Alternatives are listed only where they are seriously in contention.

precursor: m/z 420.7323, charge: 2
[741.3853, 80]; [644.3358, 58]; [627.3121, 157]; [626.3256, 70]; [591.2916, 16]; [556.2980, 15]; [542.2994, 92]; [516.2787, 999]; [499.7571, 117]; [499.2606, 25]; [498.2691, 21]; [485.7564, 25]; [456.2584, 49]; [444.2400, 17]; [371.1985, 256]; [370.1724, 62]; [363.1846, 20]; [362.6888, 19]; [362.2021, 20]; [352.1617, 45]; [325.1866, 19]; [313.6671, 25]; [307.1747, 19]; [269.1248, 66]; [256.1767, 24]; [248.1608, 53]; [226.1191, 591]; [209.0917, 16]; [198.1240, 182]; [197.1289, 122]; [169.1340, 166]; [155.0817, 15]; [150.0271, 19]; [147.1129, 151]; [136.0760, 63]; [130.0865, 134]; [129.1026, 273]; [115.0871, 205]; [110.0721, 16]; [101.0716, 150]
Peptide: VPQPGNTK (0.99)
Chemical formula: C36H61N11O12 | Mass error: -0.1 ppm | Matched intensity: 83% | Bonds covered: 6 of 7 | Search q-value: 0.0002 | Source protein: Small proline-rich protein 3 (SPRR3, Q9UBC9) | Species: Homo sapiens | Residues whose order the peaks leave open: P4-G5
Matched peaks: 516.2787 is y5 | 226.1191 is internal PQ | 129.1026 is y1-H2O | 371.1985 is y7²⁺ | 198.1240 is internal PQ-CO | 169.1340 is a2 | 627.3121 is y6-NH3 | 147.1129 is y1 | 101.0716 is immonium Q | 130.0865 is y1-NH3 | 197.1289 is b2 | 741.3853 is y7 | 626.3256 is y6-H2O | 269.1248 is internal PGN | 370.1724 is internal PGNT | 644.3358 is y6 | 248.1608 is y2 | 313.6671 is y6-H2O²⁺ | 498.2691 is y5-H2O | 362.2021 is y3 | 362.6888 is y7-NH3²⁺ | 325.1866 is b3 | 307.1747 is b3-H2O | 155.0817 is internal PG

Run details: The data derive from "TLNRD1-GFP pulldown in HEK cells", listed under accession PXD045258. Species: Homo sapiens. The sample: strain: HEK293T; material: cell lysate; genotype: transient expression of GFP; treatment: GFP bait (control); medium: DMEM with 10% fetal bovine serum; extract: GFP-Trap pulldown. The proteins were cleaved with trypsin. The measurements used Orbitrap Fusion Lumos as the mass spectrometer and HCD for fragmentation.